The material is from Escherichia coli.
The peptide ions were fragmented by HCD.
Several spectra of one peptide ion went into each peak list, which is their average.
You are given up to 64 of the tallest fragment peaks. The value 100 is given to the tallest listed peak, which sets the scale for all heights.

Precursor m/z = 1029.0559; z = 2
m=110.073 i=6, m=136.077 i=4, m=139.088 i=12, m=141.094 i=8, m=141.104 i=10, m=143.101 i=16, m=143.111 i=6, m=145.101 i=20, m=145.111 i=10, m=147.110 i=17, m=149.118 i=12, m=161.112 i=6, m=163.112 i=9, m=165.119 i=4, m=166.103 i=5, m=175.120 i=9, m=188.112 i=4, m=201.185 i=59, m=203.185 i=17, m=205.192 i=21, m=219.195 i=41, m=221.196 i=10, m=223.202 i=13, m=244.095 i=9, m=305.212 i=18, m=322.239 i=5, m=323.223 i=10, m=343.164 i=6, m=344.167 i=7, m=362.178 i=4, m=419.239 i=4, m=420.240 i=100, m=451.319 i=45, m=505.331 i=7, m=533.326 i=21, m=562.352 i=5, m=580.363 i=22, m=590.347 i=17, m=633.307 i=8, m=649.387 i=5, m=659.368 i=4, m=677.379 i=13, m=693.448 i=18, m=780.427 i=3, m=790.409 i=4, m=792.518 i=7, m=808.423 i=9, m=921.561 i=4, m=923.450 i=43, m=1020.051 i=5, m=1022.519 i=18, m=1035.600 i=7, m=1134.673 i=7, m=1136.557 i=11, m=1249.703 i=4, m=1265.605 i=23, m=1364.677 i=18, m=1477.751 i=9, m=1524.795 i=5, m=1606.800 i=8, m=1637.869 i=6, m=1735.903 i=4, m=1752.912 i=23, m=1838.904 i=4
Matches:
  [iTRAQ8plex]-DLGSMDVNEVIEK[iTRAQ8plex] (prob. 99%)
PTMs: an iTRAQ 8-plex tag on the N-terminus and an iTRAQ 8-plex tag on K13 | Molecular formula: C74[13C]14H149N21[15N]2O30S | Bonds covered: 12 of 12 | Protein: Threonine--tRNA ligase (thrS, P0A8M3) | Protein positions: 615-627 | Species: Escherichia coli
Labelled peaks: y1 451.319 | y2 580.363 | y3 693.448 | y4 792.518 | y5 921.561 | y6 1035.600 | y7 1134.673 | y8 1249.703 | y11 1524.795 | y12 1637.869 | b1 420.240 | b2 533.326 | b3 590.347 | b4 677.379 | b5 808.423 | b6 923.450 | b7 1022.519 | b8 1136.557 | b9 1265.605 | b10 1364.677 | b11 1477.751 | b12 1606.800 | b4-H2O 659.368 | b5-H2O 790.409 | a2 505.331 | a3 562.352 | a4 649.387 | a5 780.427 | prec-H2O++ 1020.051 | internal NE 244.095 | internal VNE 343.164 | cleaved tag 305.212